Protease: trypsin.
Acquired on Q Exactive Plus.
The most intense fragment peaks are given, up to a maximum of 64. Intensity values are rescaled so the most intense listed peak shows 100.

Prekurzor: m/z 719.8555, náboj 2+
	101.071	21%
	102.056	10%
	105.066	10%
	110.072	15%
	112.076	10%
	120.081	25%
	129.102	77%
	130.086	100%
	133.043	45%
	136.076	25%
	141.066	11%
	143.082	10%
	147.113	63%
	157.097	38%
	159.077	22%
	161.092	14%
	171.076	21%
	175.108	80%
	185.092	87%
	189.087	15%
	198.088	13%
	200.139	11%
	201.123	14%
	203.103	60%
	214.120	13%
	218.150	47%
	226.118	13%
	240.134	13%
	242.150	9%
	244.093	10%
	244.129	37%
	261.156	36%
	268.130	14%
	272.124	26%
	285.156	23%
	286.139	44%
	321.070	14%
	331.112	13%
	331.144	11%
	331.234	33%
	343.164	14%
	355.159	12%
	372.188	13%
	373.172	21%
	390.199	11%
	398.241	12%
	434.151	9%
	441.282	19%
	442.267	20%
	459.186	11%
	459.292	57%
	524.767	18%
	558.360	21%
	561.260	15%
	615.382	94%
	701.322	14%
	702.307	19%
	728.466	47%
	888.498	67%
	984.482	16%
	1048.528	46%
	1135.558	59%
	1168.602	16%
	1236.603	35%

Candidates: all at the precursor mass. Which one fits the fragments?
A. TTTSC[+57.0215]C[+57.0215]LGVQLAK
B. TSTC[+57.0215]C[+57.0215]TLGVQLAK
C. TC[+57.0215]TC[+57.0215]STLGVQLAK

A, TTTSC[+57.0215]C[+57.0215]LGVQLAK.

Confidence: firm
Annotated peaks:
y1-NH3 130.086
y6 615.382
b2-H2O 185.092
a2 175.108
y1-H2O 129.102
y8 888.498
y1 147.113
b2 203.103
y10 1135.558
y4 459.292
y7 728.466
y2 218.150
y9 1048.528
C(cam) immonium 133.043
b3-H2O 286.139
int. GV 157.097
y11 1236.603
y3 331.234
int. GVQ 285.156
Q immonium 101.071
int. TS-H2O 171.076
b4-H2O 373.172
y5 558.360
y4-NH3 442.267
y4-H2O 441.282
y9 2+ 524.767
int. TS 189.087
int. C[+57.0215]C[+57.0215] 321.070
int. TS-CO 161.092
y2-NH3 201.123
int. LGVQ 398.241
y2-H2O 200.139
int. C[+57.0215]LG 331.144
int. QL 242.150
int. C[+57.0215]C[+57.0215]L 434.151